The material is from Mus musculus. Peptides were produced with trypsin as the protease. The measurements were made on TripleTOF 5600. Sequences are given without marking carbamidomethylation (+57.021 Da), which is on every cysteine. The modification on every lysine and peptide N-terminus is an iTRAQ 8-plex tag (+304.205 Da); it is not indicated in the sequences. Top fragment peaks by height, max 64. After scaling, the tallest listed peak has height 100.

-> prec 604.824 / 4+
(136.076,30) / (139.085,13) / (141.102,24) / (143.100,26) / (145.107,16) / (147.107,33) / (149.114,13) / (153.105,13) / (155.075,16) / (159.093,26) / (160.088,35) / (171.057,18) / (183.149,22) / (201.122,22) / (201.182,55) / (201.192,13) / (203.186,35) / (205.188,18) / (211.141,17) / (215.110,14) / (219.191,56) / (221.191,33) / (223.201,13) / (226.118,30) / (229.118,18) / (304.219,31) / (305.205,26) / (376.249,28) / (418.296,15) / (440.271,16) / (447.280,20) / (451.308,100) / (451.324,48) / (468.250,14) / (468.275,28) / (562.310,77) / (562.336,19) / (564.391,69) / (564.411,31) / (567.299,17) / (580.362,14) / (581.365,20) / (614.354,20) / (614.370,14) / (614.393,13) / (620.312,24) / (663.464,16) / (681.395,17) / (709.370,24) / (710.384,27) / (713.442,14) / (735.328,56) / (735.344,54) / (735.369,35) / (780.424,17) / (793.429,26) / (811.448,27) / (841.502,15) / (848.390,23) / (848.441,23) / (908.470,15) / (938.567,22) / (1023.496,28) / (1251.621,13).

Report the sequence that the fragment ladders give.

Precursor (4+) at m/z 604.824: neutral mass 2415.267 Da.

y ions read from the C-terminal end; the starting point is water plus a proton (19.018):
y1 451.324: +432.306 = K(+304.21)
y2 614.370: +163.046 = Y
y3 713.442: +99.072 = V
y 841.502: +128.060 = perhaps Q, or A + G (order unknown)
y 938.567: +97.065 = P
Subtracting the last y ion from MH+: 1477.71 = a gap that this step does not resolve

b series, N-terminal end first, starting from the mass of a proton (1.007):
b1 376.249: +375.242 = A with the terminal +304.21
b2 447.280: +71.031 = A
b3 562.310: +115.030 = D
b4 709.370: +147.060 = F
b5 780.424: +71.054 = A
b6 908.470: +128.046 = Q
b7 1023.496: +115.026 = D
b9 1251.621: +228.125 = perhaps D + L/I, or E + V (order unknown)

Across the two ladders, b 1251.621 to the complement of y 938.567: 227.09 = a gap that this step does not resolve

That gives AADFAQD[228.125][227.09]P[128.060]VYK; these steps do not settle the rest.

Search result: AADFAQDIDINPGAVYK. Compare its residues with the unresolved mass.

Gap 228.125 -> ID (228.111)
Gap 227.09 -> IN (227.127)
Gap 128.060 -> GA (128.059)
Calculated mass 2415.290 Da; observed 2415.267 Da.

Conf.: 0.99
Ions assigned: 136.076 (immonium Y), 226.118 (int(PGA)), 376.249 (b(1)), 447.280 (b(2)), 451.324 (y(1)), 562.310 (b(3)), 614.370 (y(2)), 709.370 (b(4)), 713.442 (y(3)), 780.424 (b(5)), 841.502 (y(5)), 908.470 (b(6)), 938.567 (y(6)), 1023.496 (b(7)), 1251.621 (b(9))